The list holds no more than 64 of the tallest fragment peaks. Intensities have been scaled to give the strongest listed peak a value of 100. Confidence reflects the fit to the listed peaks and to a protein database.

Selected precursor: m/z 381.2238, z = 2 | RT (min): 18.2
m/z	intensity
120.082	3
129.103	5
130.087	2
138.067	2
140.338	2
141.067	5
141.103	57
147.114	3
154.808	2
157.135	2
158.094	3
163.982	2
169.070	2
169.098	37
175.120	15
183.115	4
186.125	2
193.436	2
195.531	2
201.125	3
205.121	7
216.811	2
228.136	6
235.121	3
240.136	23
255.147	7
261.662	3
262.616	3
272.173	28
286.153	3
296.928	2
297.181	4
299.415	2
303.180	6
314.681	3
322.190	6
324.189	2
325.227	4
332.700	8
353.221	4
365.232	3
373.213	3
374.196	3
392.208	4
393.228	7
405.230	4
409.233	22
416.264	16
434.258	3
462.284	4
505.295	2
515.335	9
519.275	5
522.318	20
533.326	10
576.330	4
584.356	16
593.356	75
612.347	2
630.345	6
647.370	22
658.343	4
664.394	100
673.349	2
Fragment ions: 175.120 y1 +R | 272.173 y2 +P | 409.233 y3 +H | 522.318 y4 +L | 261.662 y4^2+ | 593.356 y5 +A | 297.181 y5^2+ | 664.394 y6 +A | 332.700 y6^2+ | 169.098 b2 +PA | 240.136 b3 +A | 353.221 b4 +L | 158.094 y1-17 | 255.147 y2-17 | 392.208 y3-17 | 505.295 y4-17 | 576.330 y5-17 | 647.370 y6-17 | 324.189 y6-17^2+ | 141.103 a2 | 325.227 a4 | 235.121 int. HP | 322.190 int. ALH | 393.228 int. AALH
Best match: PAALHPR
Est. probability: 0.99
Monoisotopic mass: 760.4344 Da
Precursor error: -1.8 ppm
Intensity explained: 74%
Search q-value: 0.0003
Protein's organism: Trichoplusia ni
Precursor neutral mass: 760.433 Da
Peptide ends: one end was not made by the enzyme
Order not fixed by the main ion series: none

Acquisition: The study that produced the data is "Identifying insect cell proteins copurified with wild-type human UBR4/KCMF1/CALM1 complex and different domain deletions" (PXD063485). Source organism: Trichoplusia ni. The sample: strain: High Five cells; material: purified recombinant human UBR4/KCMF1/CALM1 complex with copurified insect proteins; extract: HisTrap affinity and size-exclusion purification. Cleavage enzyme: trypsin. Mass spectrometer: Orbitrap Exploris 480. Fragmentation method: HCD.